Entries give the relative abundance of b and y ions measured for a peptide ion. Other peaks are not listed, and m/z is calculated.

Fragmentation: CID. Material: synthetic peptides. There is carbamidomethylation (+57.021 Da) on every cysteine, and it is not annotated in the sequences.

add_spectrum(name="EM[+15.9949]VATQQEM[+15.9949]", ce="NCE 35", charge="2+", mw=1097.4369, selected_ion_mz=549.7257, data={
    166.053: (38, "y1"),
    277.085: (29, "b2"),
    295.096: (25, "y2"),
    376.154: (17, "b3"),
    423.154: (54, "y3"),
    447.191: (25, "b4"),
    652.261: (54, "y5"),
    676.297: (42, "b6"),
    723.298: (29, "y6"),
    804.356: (33, "b7"),
    822.366: (100, "y7"),
    933.398: (100, "b8")
})

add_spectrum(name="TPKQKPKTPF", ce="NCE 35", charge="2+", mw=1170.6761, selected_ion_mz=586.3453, data={
    199.108: (3, "b2"),
    263.139: (63, "y2"),
    327.203: (11, "b3"),
    364.187: (17, "y3"),
    404.756: (28, "b7(2+)"),
    423.248: (3, "y7(2+)"),
    455.261: (17, "b4"),
    487.295: (100, "y8(2+)"),
    492.282: (3, "y4"),
    503.806: (13, "b9(2+)"),
    535.821: (15, "y9(2+)"),
    717.429: (8, "y6"),
    808.504: (23, "b7"),
    845.488: (10, "y7"),
    909.552: (28, "b8"),
    973.583: (7, "y8")
})

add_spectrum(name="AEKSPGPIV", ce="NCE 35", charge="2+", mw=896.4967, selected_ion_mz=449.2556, data={
    201.087: (36, "b2"),
    328.223: (2, "y3"),
    329.182: (6, "b3"),
    334.174: (16, "b7(2+)"),
    385.245: (1, "y4"),
    390.716: (78, "b8(2+)"),
    413.737: (3, "y8(2+)"),
    416.214: (6, "b4"),
    482.297: (10, "y5"),
    569.329: (11, "y6"),
    570.288: (6, "b6"),
    667.341: (1, "b7"),
    697.424: (100, "y7"),
    780.425: (11, "b8"),
    826.467: (2, "y8")
})

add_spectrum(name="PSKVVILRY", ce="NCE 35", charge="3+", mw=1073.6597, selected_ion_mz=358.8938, data={
    157.097: (2, "b3(2+)"),
    182.081: (5, "y1"),
    185.092: (7, "b2"),
    206.631: (2, "b4(2+)"),
    226.137: (5, "y3(2+)"),
    256.166: (26, "b5(2+)"),
    282.679: (16, "y4(2+)"),
    313.187: (37, "b3"),
    332.213: (2, "y5(2+)"),
    338.182: (13, "y2"),
    369.250: (1, "b7(2+)"),
    412.255: (11, "b4"),
    445.795: (5, "y7(2+)"),
    447.300: (7, "b8(2+)"),
    451.266: (100, "y3"),
    489.311: (30, "y8(2+)"),
    511.324: (13, "b5"),
    564.350: (53, "y4"),
    624.408: (2, "b6"),
    663.419: (7, "y5"),
    762.487: (5, "y6")
})

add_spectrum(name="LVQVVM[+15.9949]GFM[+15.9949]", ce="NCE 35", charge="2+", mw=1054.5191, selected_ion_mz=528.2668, data={
    166.053: (50, "y1"),
    213.160: (3, "b2"),
    313.122: (3, "y2"),
    341.218: (10, "b3"),
    370.143: (18, "y3"),
    440.287: (24, "b4"),
    517.179: (51, "y4"),
    539.355: (30, "b5"),
    616.247: (20, "y5"),
    686.391: (21, "b6"),
    715.315: (6, "y6"),
    743.412: (3, "b7"),
    843.374: (4, "y7"),
    890.480: (100, "b8")
})

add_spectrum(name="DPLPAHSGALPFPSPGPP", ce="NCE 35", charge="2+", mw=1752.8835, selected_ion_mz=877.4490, data={
    270.145: (1, "y3"),
    326.171: (2, "b3"),
    367.198: (38, "y4"),
    423.224: (2, "b4"),
    423.709: (1, "b9(2+)"),
    454.230: (2, "y5"),
    494.261: (2, "b5"),
    551.282: (27, "y6"),
    631.320: (2, "b6"),
    694.354: (2, "b14(2+)"),
    698.351: (4, "y7"),
    714.867: (25, "y15(2+)"),
    718.352: (2, "b7"),
    742.880: (3, "b15(2+)"),
    771.409: (13, "y16(2+)"),
    775.373: (3, "b8"),
    795.404: (100, "y8"),
    819.936: (25, "y17(2+)"),
    846.410: (23, "b9"),
    908.488: (14, "y9"),
    959.495: (97, "b10"),
    1036.546: (1, "y11"),
    1056.547: (4, "b11"),
    1123.578: (3, "y12"),
    1203.616: (58, "b12"),
    1260.637: (2, "y13"),
    1300.668: (4, "b13"),
    1331.674: (1, "y14"),
    1387.700: (49, "b14"),
    1428.727: (7, "y15"),
    1484.753: (2, "b15"),
    1541.775: (13, "b16")
})

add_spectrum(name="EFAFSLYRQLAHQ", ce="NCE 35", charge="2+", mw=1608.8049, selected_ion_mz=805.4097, data={
    277.118: (2, "b2"),
    284.135: (10, "y2"),
    348.155: (2, "b3"),
    355.172: (5, "y3"),
    468.257: (3, "y4"),
    558.301: (2, "y9(2+)"),
    571.785: (2, "b9(2+)"),
    582.256: (2, "b5"),
    596.315: (2, "y5"),
    628.327: (3, "b10(2+)"),
    631.836: (7, "y10(2+)"),
    663.846: (3, "b11(2+)"),
    667.354: (14, "y11(2+)"),
    695.340: (6, "b6"),
    732.375: (100, "b12(2+)"),
    740.888: (27, "y12(2+)"),
    752.416: (15, "y6"),
    915.480: (16, "y7"),
    1014.504: (5, "b8"),
    1028.564: (5, "y8"),
    1115.596: (11, "y9"),
    1142.563: (5, "b9"),
    1255.647: (21, "b10"),
    1262.664: (4, "y10"),
    1326.684: (52, "b11"),
    1333.701: (4, "y11"),
    1463.743: (9, "b12")
})

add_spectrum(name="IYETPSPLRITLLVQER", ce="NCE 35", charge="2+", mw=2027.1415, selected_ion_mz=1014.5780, data={
    406.197: (1, "b3"),
    432.220: (2, "y3"),
    531.289: (2, "y4"),
    644.373: (3, "y5"),
    669.417: (3, "y11(2+)"),
    712.933: (2, "y12(2+)"),
    757.457: (3, "y6"),
    761.459: (17, "y13(2+)"),
    788.383: (1, "b7"),
    811.983: (100, "y14(2+)"),
    858.504: (6, "y7"),
    876.504: (12, "y15(2+)"),
    901.467: (1, "b8"),
    927.522: (1, "b16(2+)"),
    958.036: (2, "y16(2+)"),
    971.588: (9, "y8"),
    1057.568: (3, "b9"),
    1170.652: (1, "b10"),
    1271.699: (2, "b11"),
    1384.783: (4, "b12"),
    1424.858: (2, "y12"),
    1497.868: (5, "b13"),
    1596.936: (6, "b14"),
    1724.995: (2, "b15"),
    1854.037: (9, "b16")
})

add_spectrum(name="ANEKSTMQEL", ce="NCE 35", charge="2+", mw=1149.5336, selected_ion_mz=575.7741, data={
    186.087: (4, "b2"),
    261.145: (10, "y2"),
    315.130: (10, "b3"),
    389.203: (18, "y3"),
    443.225: (13, "b4"),
    445.705: (9, "b8(2+)"),
    483.234: (5, "y8(2+)"),
    510.227: (100, "b9(2+)"),
    520.244: (11, "y4"),
    530.257: (6, "b5"),
    540.255: (6, "y9(2+)"),
    621.291: (5, "y5"),
    631.305: (10, "b6"),
    708.323: (11, "y6"),
    762.345: (36, "b7"),
    836.418: (9, "y7"),
    890.404: (47, "b8"),
    965.461: (10, "y8"),
    1019.446: (13, "b9")
})

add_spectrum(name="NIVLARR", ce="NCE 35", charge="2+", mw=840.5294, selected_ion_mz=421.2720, data={
    175.119: (67, "y1"),
    228.134: (73, "b2"),
    258.174: (12, "y4(2+)"),
    307.708: (50, "y5(2+)"),
    327.203: (60, "b3"),
    331.220: (15, "y2"),
    334.216: (5, "b6(2+)"),
    364.250: (27, "y6(2+)"),
    402.257: (43, "y3"),
    440.287: (48, "b4"),
    511.324: (8, "b5"),
    515.341: (77, "y4"),
    614.410: (100, "y5"),
    667.425: (85, "b6"),
    727.494: (5, "y6")
})

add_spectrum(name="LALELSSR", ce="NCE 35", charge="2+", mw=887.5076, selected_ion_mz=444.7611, data={
    175.119: (1, "y1"),
    185.128: (37, "b2"),
    262.151: (9, "y2"),
    298.213: (13, "b3"),
    349.183: (35, "y3"),
    352.701: (51, "y6(2+)"),
    388.219: (1, "y7(2+)"),
    427.255: (29, "b4"),
    462.267: (53, "y4"),
    540.339: (16, "b5"),
    591.310: (53, "y5"),
    627.371: (4, "b6"),
    704.394: (100, "y6"),
    775.431: (11, "y7")
})

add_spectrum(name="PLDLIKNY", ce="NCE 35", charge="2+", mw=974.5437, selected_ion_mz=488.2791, data={
    182.081: (8, "y1"),
    211.144: (28, "b2"),
    296.124: (20, "y2"),
    326.171: (43, "b3"),
    340.721: (2, "b6(2+)"),
    397.742: (13, "b7(2+)"),
    424.219: (30, "y3"),
    439.255: (35, "b4"),
    439.753: (8, "y7(2+)"),
    537.303: (29, "y4"),
    552.339: (36, "b5"),
    650.387: (20, "y5"),
    680.434: (23, "b6"),
    765.414: (100, "y6"),
    794.477: (9, "b7"),
    878.498: (14, "y7")
})